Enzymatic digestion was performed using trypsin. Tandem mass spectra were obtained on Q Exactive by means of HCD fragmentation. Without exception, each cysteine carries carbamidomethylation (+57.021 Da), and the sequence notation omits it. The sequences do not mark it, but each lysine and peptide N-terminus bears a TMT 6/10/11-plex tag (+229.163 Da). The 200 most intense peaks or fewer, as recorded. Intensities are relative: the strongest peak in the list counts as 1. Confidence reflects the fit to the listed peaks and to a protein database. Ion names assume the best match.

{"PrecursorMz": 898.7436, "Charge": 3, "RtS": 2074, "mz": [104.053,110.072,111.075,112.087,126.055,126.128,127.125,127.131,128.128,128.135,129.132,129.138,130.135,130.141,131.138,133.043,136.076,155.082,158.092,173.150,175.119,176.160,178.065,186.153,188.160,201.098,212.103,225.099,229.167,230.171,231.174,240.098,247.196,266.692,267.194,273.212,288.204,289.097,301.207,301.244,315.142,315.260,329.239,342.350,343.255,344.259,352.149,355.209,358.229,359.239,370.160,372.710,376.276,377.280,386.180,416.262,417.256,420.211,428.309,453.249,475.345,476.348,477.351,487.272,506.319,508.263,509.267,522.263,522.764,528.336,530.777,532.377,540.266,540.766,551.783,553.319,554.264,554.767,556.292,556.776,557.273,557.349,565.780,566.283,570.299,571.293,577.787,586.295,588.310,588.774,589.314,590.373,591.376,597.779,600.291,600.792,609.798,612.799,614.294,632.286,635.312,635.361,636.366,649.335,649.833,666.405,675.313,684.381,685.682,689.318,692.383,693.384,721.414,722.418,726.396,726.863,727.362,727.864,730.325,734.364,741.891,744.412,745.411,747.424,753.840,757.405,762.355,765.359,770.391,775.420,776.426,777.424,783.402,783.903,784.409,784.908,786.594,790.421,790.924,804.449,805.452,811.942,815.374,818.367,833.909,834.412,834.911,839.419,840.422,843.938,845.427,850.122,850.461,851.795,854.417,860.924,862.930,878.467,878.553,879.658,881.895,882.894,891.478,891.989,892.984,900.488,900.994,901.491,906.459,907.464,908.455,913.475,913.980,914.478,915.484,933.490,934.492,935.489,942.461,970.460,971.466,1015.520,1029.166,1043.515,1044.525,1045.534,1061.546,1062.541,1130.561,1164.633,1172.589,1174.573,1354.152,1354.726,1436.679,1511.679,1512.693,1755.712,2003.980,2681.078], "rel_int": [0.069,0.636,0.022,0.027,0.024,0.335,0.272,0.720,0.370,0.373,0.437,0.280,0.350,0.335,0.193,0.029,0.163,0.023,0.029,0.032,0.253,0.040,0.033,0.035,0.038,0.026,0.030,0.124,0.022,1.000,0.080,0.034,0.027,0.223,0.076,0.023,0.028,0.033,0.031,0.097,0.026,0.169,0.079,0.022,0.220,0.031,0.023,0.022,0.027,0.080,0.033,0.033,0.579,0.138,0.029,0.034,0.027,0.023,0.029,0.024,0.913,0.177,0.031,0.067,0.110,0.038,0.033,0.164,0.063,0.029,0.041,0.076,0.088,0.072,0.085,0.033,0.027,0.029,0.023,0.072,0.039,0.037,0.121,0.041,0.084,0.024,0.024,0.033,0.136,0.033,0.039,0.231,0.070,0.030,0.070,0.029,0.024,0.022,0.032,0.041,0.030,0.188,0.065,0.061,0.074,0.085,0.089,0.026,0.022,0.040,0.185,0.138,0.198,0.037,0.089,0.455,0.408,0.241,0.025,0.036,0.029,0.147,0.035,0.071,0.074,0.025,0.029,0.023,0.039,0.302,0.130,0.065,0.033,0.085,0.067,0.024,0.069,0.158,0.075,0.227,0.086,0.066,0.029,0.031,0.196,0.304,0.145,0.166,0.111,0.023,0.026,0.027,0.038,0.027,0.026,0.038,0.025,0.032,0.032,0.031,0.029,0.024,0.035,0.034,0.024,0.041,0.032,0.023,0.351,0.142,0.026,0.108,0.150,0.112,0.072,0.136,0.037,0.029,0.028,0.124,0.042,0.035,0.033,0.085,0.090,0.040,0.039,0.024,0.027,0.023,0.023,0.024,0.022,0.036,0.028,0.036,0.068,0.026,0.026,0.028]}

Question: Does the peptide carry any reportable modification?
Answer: Yes. The peptide carries the following: oxidation on M5 and oxidation on M14.

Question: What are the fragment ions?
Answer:
376.276 → y1+ +K
475.345 → y2+ +V
590.373 → y3+ +D
721.414 → y4+ +M
343.255 → b1+ +I
506.319 → b2+ +Y
635.361 → b3+ +E
692.383 → b4+ +G
839.419 → b5+ +M(+15.99)
970.460 → b6+ +M
554.264 → b7++ +H
597.779 → b8++ +S
804.449 → y5-CH4SO+
933.490 → y6-CH4SO+
1061.546 → y7-CH4SO+
554.767 → y7-NH3++
1436.679 → y10-CH4SO+
775.420 → b5-CH4SO+
906.459 → b6-CH4SO+
1043.515 → b7-CH4SO+
588.774 → b8-H2O++
632.286 → b9-H2O++
315.260 → a1+
942.461 → a6+
104.053 → M immonium
110.072 → H immonium
133.043 → C(cam) immonium
136.076 → Y immonium
230.171 → tag ion
126.128 → reporter
127.125 → reporter
127.131 → reporter
128.128 → reporter
128.135 → reporter
129.132 → reporter
129.138 → reporter
130.135 → reporter
130.141 → reporter
131.138 → reporter
111.075 → H immonium M+1
231.174 → tag ion M+1
344.259 → b1+ M+1
377.280 → y1+ M+1
476.348 → y2+ M+1
477.351 → y2+ M+2
591.376 → y3+ M+1
636.366 → b3+ M+1
693.384 → b4+ M+1
722.418 → y4+ M+1
776.426 → b5-CH4SO+ M+1
777.424 → b5-CH4SO+ M+2
805.452 → y5-CH4SO+ M+1
840.422 → b5+ M+1
907.464 → b6-CH4SO+ M+1
934.492 → y6-CH4SO+ M+1
935.489 → y6-CH4SO+ M+2
971.466 → b6+ M+1
1044.525 → b7-CH4SO+ M+1
1045.534 → b7-CH4SO+ M+2
1062.541 → y7-CH4SO+ M+1

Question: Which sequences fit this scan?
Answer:
  IYEGM(+15.99)MHSSCQQEM(+15.99)MDVK (confidence 95%)